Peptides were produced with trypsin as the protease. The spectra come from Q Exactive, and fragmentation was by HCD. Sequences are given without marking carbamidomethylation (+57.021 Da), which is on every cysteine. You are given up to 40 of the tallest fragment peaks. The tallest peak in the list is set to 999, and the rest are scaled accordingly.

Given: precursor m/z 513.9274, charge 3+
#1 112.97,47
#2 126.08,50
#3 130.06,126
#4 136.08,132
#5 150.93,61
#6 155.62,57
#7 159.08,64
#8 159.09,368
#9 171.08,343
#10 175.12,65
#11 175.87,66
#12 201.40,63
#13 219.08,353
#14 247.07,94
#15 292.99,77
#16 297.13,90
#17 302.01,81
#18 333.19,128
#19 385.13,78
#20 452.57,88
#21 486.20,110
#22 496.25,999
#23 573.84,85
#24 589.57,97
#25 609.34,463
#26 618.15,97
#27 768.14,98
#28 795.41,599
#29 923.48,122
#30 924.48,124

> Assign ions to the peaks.
175.12  y1 +R
333.19  y3 +SA
496.25  y4 +Y
609.34  y5 +L
795.41  y6 +W
923.48  y7 +Q
247.07  b2 +DM
486.20  b5-H2O
219.08  a2
136.08  imm(Y)
159.09  imm(W)
924.48  y7 isotope

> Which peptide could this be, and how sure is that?
DMGLSLQWLYSAR (secure)

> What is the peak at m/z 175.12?
The ion observed at m/z 175.12 is y1. It represents the last residue (R), charge 1+.